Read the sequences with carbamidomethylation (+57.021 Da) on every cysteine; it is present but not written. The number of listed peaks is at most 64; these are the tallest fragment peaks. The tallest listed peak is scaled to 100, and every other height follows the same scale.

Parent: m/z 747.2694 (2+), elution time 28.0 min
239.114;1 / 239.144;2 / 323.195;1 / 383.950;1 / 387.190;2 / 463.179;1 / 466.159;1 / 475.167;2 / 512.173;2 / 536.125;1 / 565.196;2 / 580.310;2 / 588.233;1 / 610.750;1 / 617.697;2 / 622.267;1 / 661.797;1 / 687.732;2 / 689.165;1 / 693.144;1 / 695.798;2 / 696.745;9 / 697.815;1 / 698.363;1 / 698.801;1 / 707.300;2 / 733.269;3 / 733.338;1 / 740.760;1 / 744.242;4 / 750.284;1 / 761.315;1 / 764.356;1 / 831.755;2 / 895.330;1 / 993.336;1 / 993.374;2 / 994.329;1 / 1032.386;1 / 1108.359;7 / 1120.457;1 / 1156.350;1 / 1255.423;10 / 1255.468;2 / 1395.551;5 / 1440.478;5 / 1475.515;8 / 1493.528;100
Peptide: THFDY[+79.9663]QFGY[+79.9663]R
ID confidence: near certain
Runners-up: none
Share of listed intensity explained: 68%
From protein: La-related protein 1 (LARP1, Q6PKG0)
Position in protein: 357-366
Precursor neutral mass: 1492.524 Da
Order not fixed by the main ion series: Q6-F7, G8-R10
Fragment annotation:
239.114;1 <b2> / 239.144;2 <unknown> / 323.195;1 <unknown> / 383.950;1 <unknown> / 387.190;2 <unknown> / 463.179;1 <unknown> / 466.159;1 <unknown> / 475.167;2 <y3> / 512.173;2 <unknown> / 536.125;1 <unknown> / 565.196;2 <unknown> / 580.310;2 <unknown> / 588.233;1 <unknown> / 610.750;1 <unknown> / 617.697;2 <unknown> / 622.267;1 <unknown> / 661.797;1 <unknown> / 687.732;2 <y9-18^2> / 689.165;1 <unknown> / 693.144;1 <unknown> / 695.798;2 <unknown> / 696.745;9 <y9^2> / 697.815;1 <unknown> / 698.363;1 <unknown> / 698.801;1 <unknown> / 707.300;2 <unknown> / 733.269;3 <y5-17> / 733.338;1 <unknown> / 740.760;1 <unknown> / 744.242;4 <b5> / 750.284;1 <y5> / 761.315;1 <unknown> / 764.356;1 <unknown> / 831.755;2 <unknown> / 895.330;1 <unknown> / 993.336;1 <y6> / 993.374;2 <unknown> / 994.329;1 <unknown> / 1032.386;1 <unknown> / 1108.359;7 <y7> / 1120.457;1 <unknown> / 1156.350;1 <unknown> / 1255.423;10 <y8> / 1255.468;2 <unknown> / 1395.551;5 <unknown> / 1440.478;5 <unknown> / 1475.515;8 <unknown> / 1493.528;100 <prec>

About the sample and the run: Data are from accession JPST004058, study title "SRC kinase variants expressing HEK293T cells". Derived from Homo sapiens. Sample details: strain: HEK293T; material: cell lysate; extract: TiO2 phosphopeptide enrichment. The peptides come from proteins digested with trypsin.